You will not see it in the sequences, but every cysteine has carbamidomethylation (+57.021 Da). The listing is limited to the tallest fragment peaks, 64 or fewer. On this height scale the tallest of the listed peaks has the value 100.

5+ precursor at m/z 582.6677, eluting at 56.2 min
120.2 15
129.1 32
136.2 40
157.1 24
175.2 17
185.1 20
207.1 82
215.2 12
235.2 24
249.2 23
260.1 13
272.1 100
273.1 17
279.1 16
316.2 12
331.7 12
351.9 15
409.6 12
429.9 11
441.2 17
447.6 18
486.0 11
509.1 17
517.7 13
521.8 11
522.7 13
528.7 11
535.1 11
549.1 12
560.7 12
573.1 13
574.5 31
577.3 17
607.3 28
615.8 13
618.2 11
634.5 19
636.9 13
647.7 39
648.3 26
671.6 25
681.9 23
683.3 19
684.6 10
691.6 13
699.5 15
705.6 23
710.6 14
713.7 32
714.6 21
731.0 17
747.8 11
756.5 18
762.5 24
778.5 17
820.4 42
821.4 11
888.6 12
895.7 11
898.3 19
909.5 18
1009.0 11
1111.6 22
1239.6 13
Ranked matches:
1. TPHDEWDYAGVNVMM(ox)LSEQKDKDGK, probability 80%
2. TPHDEWDYAGVNVM(ox)MLSEQKDKDGK, probability 20%
The doubt is over which residue is modified.
Peak assignments under the best match: 820.4: y14++ or y21+++, 136.2: immonium Y, 647.7: y11++, 713.7: y12++, 129.1: y1-H2O, 574.5: y10++, 898.3: y16++, 441.2: b7++, 522.7: b8++, 517.7: y9++

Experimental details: Sample: Methylorubrum extorquens PA1. Conditions of this sample: strain: PA1; material: bacterial cells. The enzyme used for digestion was trypsin. Precursors were fragmented using HCD; instrument: Orbitrap Fusion. Fragment m/z values are accurate only to about 0.5.